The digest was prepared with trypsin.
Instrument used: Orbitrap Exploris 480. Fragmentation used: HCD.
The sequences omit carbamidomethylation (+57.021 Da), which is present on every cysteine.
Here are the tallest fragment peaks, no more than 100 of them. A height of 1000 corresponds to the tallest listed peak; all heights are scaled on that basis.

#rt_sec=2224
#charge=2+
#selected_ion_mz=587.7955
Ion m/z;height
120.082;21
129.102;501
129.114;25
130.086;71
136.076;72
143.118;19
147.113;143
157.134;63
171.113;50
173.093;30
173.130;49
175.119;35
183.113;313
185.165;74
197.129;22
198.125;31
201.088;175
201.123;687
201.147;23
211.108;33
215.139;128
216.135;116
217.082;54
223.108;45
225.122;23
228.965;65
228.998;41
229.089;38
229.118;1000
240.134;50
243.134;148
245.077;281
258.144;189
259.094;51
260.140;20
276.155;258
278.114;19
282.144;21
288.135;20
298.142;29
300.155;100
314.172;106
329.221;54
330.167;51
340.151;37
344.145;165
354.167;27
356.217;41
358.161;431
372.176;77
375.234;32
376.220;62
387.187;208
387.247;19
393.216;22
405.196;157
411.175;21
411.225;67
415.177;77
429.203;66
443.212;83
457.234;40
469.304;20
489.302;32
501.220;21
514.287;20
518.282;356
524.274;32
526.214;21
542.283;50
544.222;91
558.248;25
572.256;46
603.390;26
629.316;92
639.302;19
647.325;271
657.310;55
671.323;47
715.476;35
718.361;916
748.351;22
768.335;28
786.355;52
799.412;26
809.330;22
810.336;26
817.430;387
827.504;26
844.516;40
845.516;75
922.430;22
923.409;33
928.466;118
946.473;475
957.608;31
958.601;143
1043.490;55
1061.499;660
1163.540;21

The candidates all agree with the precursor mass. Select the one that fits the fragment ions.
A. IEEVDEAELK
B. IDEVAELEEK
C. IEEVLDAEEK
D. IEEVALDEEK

Chosen: B (IDEVAELEEK). How many b and y ions does each candidate match? 5 for A, 12 for B, 6 for C and 7 for D.

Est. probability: 0.99
Explained peaks: 129.102: y(1)-H2O | 130.086: y(1)-NH3 | 143.118: int VA-CO | 147.113: y(1) | 171.113: int VA | 173.093: int AE-CO | 201.088: int AE | 201.123: a(2) | 211.108: b(2)-H2O | 215.139: int EL-CO | 217.082: int DE-CO | 225.122: int EL-H2O | 229.118: b(2) | 243.134: int EL | 245.077: int DE | 258.144: y(2)-H2O | 259.094: int EE | 276.155: y(2) | 282.144: int EVA-H2O | 300.155: int EVA | 314.172: int AEL | 330.167: a(3) | 340.151: b(3)-H2O | 344.145: int DEV | 354.167: int ELE-H2O | 358.161: b(3) | 372.176: int ELE | 387.187: y(3)-H2O | 405.196: y(3) | 443.212: int AELE | 501.220: int ELEE | 518.282: y(4) | 629.316: y(5)-H2O | 639.302: b(6)-H2O | 647.325: y(5) | 657.310: b(6) | 718.361: y(6) | 799.412: y(7)-H2O | 817.430: y(7) | 928.466: y(8)-H2O | 946.473: y(8) | 1043.490: y(9)-H2O | 1061.499: y(9)